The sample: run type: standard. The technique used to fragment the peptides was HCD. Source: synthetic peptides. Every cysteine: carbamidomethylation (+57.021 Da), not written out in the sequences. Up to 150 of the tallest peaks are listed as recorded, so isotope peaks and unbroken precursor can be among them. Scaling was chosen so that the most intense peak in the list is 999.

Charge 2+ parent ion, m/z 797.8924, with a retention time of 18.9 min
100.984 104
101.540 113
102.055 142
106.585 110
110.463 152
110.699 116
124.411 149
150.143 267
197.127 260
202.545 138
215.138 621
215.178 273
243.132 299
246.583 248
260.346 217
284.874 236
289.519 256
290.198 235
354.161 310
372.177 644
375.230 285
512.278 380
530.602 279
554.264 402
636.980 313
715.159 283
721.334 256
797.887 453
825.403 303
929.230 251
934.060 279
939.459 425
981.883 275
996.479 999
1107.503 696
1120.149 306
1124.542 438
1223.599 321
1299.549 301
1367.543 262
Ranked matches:
  ELEVQGNGQQHVEK 99%
Modifications: none; Chemical formula: C66H107N21O25; Share of listed intensity explained: 54%; Bond coverage: 8 of 13; Precursor neutral mass: 1593.770 Da; Stretches of unproven order: E1-L2, G8-Q10, V12-K14
Peak identities: 996.479 y9, 1107.503 y10-NH3, 372.177 b3, 215.138 a2, 797.887 precursor^2+, 1124.542 y10, 939.459 y8, 554.264 y10-NH3^2+, 512.278 y4, 1223.599 y11, 354.161 b3-H2O, 825.403 y7, 243.132 b2, 375.230 y3, 102.055 a1